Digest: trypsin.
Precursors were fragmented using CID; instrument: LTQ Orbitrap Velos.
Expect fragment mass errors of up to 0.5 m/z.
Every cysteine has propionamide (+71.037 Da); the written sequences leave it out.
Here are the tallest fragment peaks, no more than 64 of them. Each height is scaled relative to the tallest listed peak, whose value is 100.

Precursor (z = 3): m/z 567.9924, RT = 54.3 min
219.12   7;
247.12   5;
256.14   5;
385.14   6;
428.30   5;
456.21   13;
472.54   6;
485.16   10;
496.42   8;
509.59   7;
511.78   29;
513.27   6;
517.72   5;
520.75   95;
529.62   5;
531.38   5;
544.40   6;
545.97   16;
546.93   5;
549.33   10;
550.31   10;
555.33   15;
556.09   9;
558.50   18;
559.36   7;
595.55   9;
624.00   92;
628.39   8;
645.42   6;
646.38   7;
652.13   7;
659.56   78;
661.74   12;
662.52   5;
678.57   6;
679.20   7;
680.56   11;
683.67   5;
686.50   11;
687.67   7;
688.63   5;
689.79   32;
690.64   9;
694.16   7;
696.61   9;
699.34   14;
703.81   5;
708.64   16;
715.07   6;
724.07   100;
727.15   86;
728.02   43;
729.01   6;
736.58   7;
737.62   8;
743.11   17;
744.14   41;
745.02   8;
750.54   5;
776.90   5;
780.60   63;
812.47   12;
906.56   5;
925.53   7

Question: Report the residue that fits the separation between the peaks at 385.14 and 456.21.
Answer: The separation is 71.07, consistent with alanine (A) at residue mass 71.04.

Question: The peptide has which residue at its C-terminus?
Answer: R, that is, arginine.

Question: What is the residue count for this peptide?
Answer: Length: 17 residues.

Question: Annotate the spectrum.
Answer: 555.33 = y(5); 545.97 = y(10)^2; 595.55 = y(11)^2; 624.00 = y(12)^2; 659.56 = y(13)^2; 724.07 = y(14)^2; 780.60 = y(15)^2; 520.75 = y(15)^3; 256.14 = b(3); 385.14 = b(4); 456.21 = b(5); 513.27 = b(6); 727.15 = b(8); 485.16 = a(6); 728.02 = b(8) M+1

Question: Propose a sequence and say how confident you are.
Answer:
1. AAIEAGVDLVAHPGLIR	very high

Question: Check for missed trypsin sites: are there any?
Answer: None were missed.

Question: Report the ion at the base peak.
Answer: The peak at m/z 724.07 is assigned to y(14)^2, which represents the last 14 residues (EAGVDLVAHPGLIR), charge 2+.

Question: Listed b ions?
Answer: b3, b4, b5, b6 and b8.